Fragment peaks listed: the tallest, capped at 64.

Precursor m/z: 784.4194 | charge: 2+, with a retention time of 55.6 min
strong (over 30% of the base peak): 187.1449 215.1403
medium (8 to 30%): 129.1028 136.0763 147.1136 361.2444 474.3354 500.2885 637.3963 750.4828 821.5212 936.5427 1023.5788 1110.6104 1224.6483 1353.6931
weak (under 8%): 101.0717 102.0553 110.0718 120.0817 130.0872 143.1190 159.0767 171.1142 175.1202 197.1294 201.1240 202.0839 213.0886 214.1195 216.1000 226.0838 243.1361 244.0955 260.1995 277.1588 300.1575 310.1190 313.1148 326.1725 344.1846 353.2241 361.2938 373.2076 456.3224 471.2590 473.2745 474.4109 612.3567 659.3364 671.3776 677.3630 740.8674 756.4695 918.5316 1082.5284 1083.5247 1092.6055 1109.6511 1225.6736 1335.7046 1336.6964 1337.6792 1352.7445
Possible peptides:
#1 TLENSSN[Deamidated]ALYLTLK (very high)
Modified residues: deamidation on N7; Error: +6.5 ppm; Backbone bonds with an ion: 12 of 13; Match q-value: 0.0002; From protein: Large ribosomal subunit protein uL10m (MRPL11, P36521); Residues: 212-225; Measured neutral mass: 1566.824 Da
Explained peaks:
147.1136 → y1
260.1995 → y2
361.2444 → y3
474.3354 → y4
637.3963 → y5
750.4828 → y6
821.5212 → y7
936.5427 → y8
1023.5788 → y9
1110.6104 → y10
1224.6483 → y11
1353.6931 → y12
677.3630 → y12 2+
215.1403 → b2
344.1846 → b3
129.1028 → y1-H2O
130.0872 → y1-NH3
456.3224 → y4-H2O
918.5316 → y8-H2O
1092.6055 → y10-H2O
1335.7046 → y12-H2O
1336.6964 → y12-NH3
197.1294 → b2-H2O
326.1725 → b3-H2O
187.1449 → a2
202.0839 → internal-NS
216.1000 → internal-EN-CO
226.0838 → internal-EN-H2O
243.1361 → internal-LE
244.0955 → internal-EN
277.1588 → internal-LY
300.1575 → internal-N[Deamidated]AL
102.0553 → imm E
136.0763 → imm Y

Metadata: Origin (species): Saccharomyces cerevisiae. Sample conditions: material: mitochondria; genotype: fmp40 deletion; method: Orbitrap Exploris 480, DDA positive mode. The digesting enzyme was trypsin. Fragmentation was carried out by HCD.